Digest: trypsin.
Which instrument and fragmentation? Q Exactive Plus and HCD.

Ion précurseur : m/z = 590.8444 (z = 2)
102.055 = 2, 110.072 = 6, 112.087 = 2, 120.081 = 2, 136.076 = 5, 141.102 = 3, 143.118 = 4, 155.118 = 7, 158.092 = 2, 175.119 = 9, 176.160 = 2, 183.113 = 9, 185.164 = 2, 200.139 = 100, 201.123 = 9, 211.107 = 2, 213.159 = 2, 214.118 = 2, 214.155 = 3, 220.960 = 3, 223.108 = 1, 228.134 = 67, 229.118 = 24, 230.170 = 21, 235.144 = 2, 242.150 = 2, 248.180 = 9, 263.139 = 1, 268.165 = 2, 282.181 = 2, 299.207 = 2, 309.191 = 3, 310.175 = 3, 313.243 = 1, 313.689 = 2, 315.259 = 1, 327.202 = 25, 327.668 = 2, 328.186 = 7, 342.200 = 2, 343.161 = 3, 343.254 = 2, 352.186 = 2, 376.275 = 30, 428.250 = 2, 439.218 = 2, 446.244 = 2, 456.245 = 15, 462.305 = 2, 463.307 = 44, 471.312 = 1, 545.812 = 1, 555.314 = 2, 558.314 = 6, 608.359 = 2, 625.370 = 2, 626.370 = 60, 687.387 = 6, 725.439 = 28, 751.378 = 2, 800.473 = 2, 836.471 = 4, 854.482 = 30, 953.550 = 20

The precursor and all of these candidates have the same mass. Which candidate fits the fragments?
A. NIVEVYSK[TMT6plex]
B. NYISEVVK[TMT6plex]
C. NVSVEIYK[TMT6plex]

A, which is NIVEVYSK[TMT6plex]. How many b and y ions match? 10 for A, 1 for B and 2 for C.

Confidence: high, 99%
Assigned peaks: a(2) (200.139), b(2) (228.134), y(3) (626.370), y(2) (463.307), y(1) (376.275), y(5) (854.482), y(4) (725.439), b(3) (327.202), internal VE (229.118), whole tag (230.170), y(6) (953.550), b(4) (456.245), internal VE-CO (201.123), internal VEV (328.186), imm(Y) (136.076), y(5)-H2O (836.471), b(3)-NH3 (310.175), b(3)-H2O (309.191), imm(E) (102.055), internal VY-CO (235.144), b(2)-NH3 (211.107), b(4)-NH3 (439.218), a(4) (428.250), internal IV-CO (185.164), internal IVE (342.200), a(3) (299.207), y(3)-H2O (608.359), b(5) (555.314), internal IV (213.159), internal VY (263.139)